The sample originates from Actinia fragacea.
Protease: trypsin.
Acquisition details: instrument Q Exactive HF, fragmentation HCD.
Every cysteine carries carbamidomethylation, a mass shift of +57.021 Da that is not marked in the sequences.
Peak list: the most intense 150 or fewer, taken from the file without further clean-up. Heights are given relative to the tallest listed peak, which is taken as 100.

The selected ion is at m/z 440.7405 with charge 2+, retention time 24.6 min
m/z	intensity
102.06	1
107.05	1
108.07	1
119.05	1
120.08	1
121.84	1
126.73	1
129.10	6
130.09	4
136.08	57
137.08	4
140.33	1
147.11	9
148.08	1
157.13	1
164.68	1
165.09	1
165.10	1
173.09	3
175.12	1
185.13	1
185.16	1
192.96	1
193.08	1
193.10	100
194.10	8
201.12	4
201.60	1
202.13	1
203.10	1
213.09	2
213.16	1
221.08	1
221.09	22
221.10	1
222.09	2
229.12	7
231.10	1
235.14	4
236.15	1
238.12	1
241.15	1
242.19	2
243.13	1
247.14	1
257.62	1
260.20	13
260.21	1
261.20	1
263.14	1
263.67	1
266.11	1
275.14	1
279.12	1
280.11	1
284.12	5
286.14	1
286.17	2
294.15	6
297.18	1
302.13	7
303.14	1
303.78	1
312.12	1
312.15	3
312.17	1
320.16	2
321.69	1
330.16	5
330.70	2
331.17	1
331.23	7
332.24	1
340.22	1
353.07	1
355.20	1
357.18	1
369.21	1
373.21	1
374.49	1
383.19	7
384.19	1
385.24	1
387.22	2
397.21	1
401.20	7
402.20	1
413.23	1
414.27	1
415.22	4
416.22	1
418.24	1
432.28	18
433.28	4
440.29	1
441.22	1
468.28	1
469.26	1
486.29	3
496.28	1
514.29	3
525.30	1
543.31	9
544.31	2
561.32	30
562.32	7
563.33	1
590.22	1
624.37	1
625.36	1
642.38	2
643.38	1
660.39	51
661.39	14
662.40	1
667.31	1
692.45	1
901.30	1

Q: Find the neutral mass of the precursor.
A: 879.466 Da, from (m/z − 1.00728) × 2.

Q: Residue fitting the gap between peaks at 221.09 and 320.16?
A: A difference of 99.07 is observed; it matches valine (V), residue mass 99.07.

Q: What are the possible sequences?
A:
- GYVETALK	99%

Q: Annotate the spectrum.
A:
102.06 imm(E)
129.10 y1-H2O
130.09 y1-NH3
136.08 imm(Y)
137.08 imm(Y) isotope
147.11 y1
157.13 int AL-CO
173.09 int TA
185.13 int AL
193.10 a2
194.10 a2 isotope
201.12 int VE-CO
202.13 int VE-CO isotope
203.10 int ET-CO
213.09 int ET-H2O
221.09 b2
222.09 b2 isotope
229.12 int VE
231.10 int ET
235.14 int YV-CO
236.15 int YV-CO isotope
242.19 y2-H2O
260.20 y2
261.20 y2 isotope
263.14 int YV
284.12 int ETA-H2O
286.17 int TAL
302.13 int ETA
303.14 int ETA isotope
312.15 int VET-H2O
320.16 b3
321.69 y6-H2O++
330.16 int VET
330.70 y6++
331.17 int VET isotope
331.23 y3
332.24 y3 isotope
401.20 int VETA
402.20 int VETA isotope
414.27 y4-H2O
415.22 int ETAL
416.22 int ETAL isotope
432.28 y4
433.28 y4 isotope
543.31 y5-H2O
544.31 y5-H2O isotope
561.32 y5
562.32 y5 isotope
563.33 y5 2nd isotope
642.38 y6-H2O
643.38 y6-H2O isotope
660.39 y6
661.39 y6 isotope
662.40 y6 2nd isotope

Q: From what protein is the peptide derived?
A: Tetraspanin (LOC116302478, A0A6P8IM04, Actinia tenebrosa), residues 112 to 119.

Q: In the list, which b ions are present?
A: b2 and b3.